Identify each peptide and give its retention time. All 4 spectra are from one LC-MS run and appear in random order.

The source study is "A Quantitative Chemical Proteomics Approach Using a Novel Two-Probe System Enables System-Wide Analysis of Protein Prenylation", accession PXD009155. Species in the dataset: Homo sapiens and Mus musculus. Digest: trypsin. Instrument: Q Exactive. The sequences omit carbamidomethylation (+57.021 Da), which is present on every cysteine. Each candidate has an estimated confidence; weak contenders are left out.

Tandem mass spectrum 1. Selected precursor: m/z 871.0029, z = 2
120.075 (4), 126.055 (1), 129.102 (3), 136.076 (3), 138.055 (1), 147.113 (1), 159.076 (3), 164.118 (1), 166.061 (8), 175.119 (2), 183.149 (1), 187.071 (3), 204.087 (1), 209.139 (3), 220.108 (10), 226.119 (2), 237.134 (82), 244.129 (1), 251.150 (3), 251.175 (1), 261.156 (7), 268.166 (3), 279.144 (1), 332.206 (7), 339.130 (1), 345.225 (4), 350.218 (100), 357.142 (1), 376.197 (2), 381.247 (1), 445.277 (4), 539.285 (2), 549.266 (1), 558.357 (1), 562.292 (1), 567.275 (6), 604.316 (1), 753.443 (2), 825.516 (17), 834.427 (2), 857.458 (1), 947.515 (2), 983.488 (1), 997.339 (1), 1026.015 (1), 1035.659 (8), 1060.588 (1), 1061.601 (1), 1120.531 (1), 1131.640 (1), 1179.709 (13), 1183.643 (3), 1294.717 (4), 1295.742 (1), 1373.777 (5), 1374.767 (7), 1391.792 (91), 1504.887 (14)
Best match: VHLPN[+0.9840]GSPIPAVLLANK
Estimated probability: 99%
What each peak is:
120.075 4 unknown
126.055 1 unknown
129.102 3 y1-H2O
136.076 3 unknown
138.055 1 unknown
147.113 1 y1
159.076 3 unknown
164.118 1 unknown
166.061 8 unknown
175.119 2 unknown
183.149 1 unknown
187.071 3 unknown
204.087 1 unknown
209.139 3 a2
220.108 10 unknown
226.119 2 unknown
237.134 82 b2
244.129 1 y2-NH3
251.150 3 HL internal
251.175 1 unknown
261.156 7 y2
268.166 3 PAV internal
279.144 1 unknown
332.206 7 b3-H2O
339.130 1 unknown
345.225 4 unknown
350.218 100 b3
357.142 1 PN[+0.9840]GS internal
376.197 2 unknown
381.247 1 IPAV internal
445.277 4 y4
539.285 2 unknown
549.266 1 unknown
558.357 1 y5
562.292 1 b5
567.275 6 PN[+0.9840]GSPI internal
604.316 1 unknown
753.443 2 unknown
825.516 17 y8
834.427 2 unknown
857.458 1 unknown
947.515 2 unknown
983.488 1 unknown
997.339 1 unknown
1026.015 1 unknown
1035.659 8 y10
1060.588 1 unknown
1061.601 1 unknown
1120.531 1 unknown
1131.640 1 unknown
1179.709 13 y12
1183.643 3 b12
1294.717 4 y13
1295.742 1 unknown
1373.777 5 y14-H2O
1374.767 7 y14-NH3
1391.792 91 y14
1504.887 14 y15
Retention time: 68.6 min

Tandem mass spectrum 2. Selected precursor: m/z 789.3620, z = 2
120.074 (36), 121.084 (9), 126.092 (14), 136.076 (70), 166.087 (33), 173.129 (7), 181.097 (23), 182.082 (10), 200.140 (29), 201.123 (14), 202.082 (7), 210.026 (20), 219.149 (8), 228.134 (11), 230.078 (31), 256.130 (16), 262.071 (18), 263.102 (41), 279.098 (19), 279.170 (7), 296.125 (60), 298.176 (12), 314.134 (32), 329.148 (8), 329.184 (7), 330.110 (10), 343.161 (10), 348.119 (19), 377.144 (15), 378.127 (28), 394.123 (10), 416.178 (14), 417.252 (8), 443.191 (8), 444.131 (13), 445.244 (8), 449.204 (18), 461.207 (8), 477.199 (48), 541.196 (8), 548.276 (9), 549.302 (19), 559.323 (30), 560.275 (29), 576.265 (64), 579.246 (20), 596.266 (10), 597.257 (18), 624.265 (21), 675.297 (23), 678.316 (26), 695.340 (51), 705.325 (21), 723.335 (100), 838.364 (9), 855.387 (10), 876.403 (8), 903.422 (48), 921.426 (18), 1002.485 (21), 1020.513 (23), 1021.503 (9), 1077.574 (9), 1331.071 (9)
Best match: FPSEYVPTVFDNY
Estimated probability: 99%
What each peak is:
120.074 36 unknown
121.084 9 unknown
126.092 14 unknown
136.076 70 imm(Y)
166.087 33 unknown
173.129 7 unknown
181.097 23 unknown
182.082 10 y1
200.140 29 unknown
201.123 14 unknown
202.082 7 unknown
210.026 20 unknown
219.149 8 unknown
228.134 11 unknown
230.078 31 unknown
256.130 16 unknown
262.071 18 unknown
263.102 41 unknown
279.098 19 y2-NH3
279.170 7 unknown
296.125 60 y2
298.176 12 VPT internal
314.134 32 PSE internal
329.148 8 unknown
329.184 7 unknown
330.110 10 unknown
343.161 10 unknown
348.119 19 unknown
377.144 15 FDN internal
378.127 28 unknown
394.123 10 y3-NH3
416.178 14 unknown
417.252 8 unknown
443.191 8 b4-H2O
444.131 13 unknown
445.244 8 PTVF internal
449.204 18 unknown
461.207 8 b4
477.199 48 PSEY internal
541.196 8 y4-NH3
548.276 9 unknown
549.302 19 unknown
559.323 30 unknown
560.275 29 PTVFD internal
576.265 64 PSEYV internal
579.246 20 unknown
596.266 10 unknown
597.257 18 unknown
624.265 21 b5
675.297 23 unknown
678.316 26 unknown
695.340 51 a6
705.325 21 b6-H2O
723.335 100 b6
838.364 9 y7-NH3
855.387 10 y7
876.403 8 unknown
903.422 48 b8-H2O
921.426 18 b8
1002.485 21 b9-H2O
1020.513 23 b9
1021.503 9 unknown
1077.574 9 unknown
1331.071 9 unknown
Retention time: 91.9 min

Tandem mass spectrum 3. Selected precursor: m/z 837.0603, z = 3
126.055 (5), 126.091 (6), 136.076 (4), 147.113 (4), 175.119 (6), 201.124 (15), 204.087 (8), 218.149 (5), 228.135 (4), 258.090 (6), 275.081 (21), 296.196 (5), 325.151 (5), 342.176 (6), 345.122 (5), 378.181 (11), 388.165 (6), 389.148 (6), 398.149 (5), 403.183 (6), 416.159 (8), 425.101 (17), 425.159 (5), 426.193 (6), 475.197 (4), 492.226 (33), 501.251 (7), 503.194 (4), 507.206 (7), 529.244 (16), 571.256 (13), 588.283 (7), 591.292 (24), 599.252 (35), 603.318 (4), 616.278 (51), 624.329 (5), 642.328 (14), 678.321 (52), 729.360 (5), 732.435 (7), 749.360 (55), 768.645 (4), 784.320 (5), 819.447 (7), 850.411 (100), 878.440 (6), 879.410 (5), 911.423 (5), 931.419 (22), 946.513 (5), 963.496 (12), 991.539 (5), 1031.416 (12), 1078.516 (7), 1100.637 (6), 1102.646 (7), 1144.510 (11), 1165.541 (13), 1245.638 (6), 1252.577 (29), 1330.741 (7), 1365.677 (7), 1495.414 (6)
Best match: NLCN[+0.9840]IPCSALLSSDITASVNCAK
Estimated probability: 85%
Other candidates: N[+0.9840]LCNIPCSALLSSDITASVNCAK - 15%
Positional isomers that this scan does not fully resolve.
What each peak is (top candidate):
126.055 5 unknown
126.091 6 unknown
136.076 4 unknown
147.113 4 y1
175.119 6 unknown
201.124 15 y2-NH3
204.087 8 unknown
218.149 5 y2
228.135 4 b2
258.090 6 PC internal
275.081 21 NC internal
296.196 5 unknown
325.151 5 unknown
342.176 6 unknown
345.122 5 PCS internal
378.181 11 y3
388.165 6 b3
389.148 6 LCN[+0.9840] internal
398.149 5 unknown
403.183 6 LSSD internal
416.159 8 PCSA internal
425.101 17 unknown
425.159 5 unknown
426.193 6 unknown
475.197 4 y4-NH3
492.226 33 y4
501.251 7 unknown
503.194 4 b4
507.206 7 unknown
529.244 16 PCSAL internal
571.256 13 unknown
588.283 7 a5
591.292 24 y5
599.252 35 b5-NH3
603.318 4 unknown
616.278 51 b5
624.329 5 unknown
642.328 14 PCSALL internal
678.321 52 y6
729.360 5 unknown
732.435 7 unknown
749.360 55 y7
768.645 4 unknown
784.320 5 unknown
819.447 7 unknown
850.411 100 y8
878.440 6 unknown
879.410 5 unknown
911.423 5 unknown
931.419 22 unknown
946.513 5 unknown
963.496 12 y9
991.539 5 unknown
1031.416 12 b9
1078.516 7 y10
1100.637 6 unknown
1102.646 7 unknown
1144.510 11 b10
1165.541 13 y11
1245.638 6 unknown
1252.577 29 y12
1330.741 7 unknown
1365.677 7 y13
1495.414 6 unknown
Retention time: 88.0 min

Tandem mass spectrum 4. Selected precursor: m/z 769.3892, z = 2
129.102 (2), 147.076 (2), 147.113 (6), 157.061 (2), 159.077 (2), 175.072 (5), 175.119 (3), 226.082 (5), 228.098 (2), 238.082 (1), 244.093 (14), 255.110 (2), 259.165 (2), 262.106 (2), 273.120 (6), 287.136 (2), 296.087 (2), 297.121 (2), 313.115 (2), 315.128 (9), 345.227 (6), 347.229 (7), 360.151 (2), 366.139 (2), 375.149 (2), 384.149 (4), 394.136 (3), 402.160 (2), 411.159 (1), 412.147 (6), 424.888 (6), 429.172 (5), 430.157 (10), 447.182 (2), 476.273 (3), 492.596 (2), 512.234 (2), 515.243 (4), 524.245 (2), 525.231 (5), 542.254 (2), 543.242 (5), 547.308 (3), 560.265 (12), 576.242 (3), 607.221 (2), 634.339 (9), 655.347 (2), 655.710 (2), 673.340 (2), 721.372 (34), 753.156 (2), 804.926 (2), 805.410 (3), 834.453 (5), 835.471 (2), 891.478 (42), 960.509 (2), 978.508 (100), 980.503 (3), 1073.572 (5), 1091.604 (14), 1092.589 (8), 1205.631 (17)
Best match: SSSANLSGISSAESLK
Estimated probability: 99%
What each peak is:
129.102 2 y1-H2O
147.076 2 a2
147.113 6 y1
157.061 2 b2-H2O
159.077 2 SA internal
175.072 5 b2
175.119 3 unknown
226.082 5 unknown
228.098 2 unknown
238.082 1 unknown
244.093 14 b3-H2O
255.110 2 SAN-H2O internal
259.165 2 unknown
262.106 2 b3
273.120 6 SAN internal
287.136 2 unknown
296.087 2 unknown
297.121 2 unknown
313.115 2 unknown
315.128 9 b4-H2O
345.227 6 unknown
347.229 7 y3
360.151 2 SSAN internal
366.139 2 unknown
375.149 2 SSAE internal
384.149 4 unknown
394.136 3 unknown
402.160 2 unknown
411.159 1 unknown
412.147 6 unknown
424.888 6 unknown
429.172 5 b5-H2O
430.157 10 b5-NH3
447.182 2 b5
476.273 3 y4
492.596 2 unknown
512.234 2 unknown
515.243 4 unknown
524.245 2 unknown
525.231 5 unknown
542.254 2 b6-H2O
543.242 5 b6-NH3
547.308 3 y5
560.265 12 b6
576.242 3 unknown
607.221 2 unknown
634.339 9 y6
655.347 2 unknown
655.710 2 unknown
673.340 2 y14-H2O^2
721.372 34 y7
753.156 2 unknown
804.926 2 unknown
805.410 3 unknown
834.453 5 y8
835.471 2 unknown
891.478 42 y9
960.509 2 y10-H2O
978.508 100 y10
980.503 3 unknown
1073.572 5 y11-H2O
1091.604 14 y11
1092.589 8 unknown
1205.631 17 y12
Retention time: 44.1 min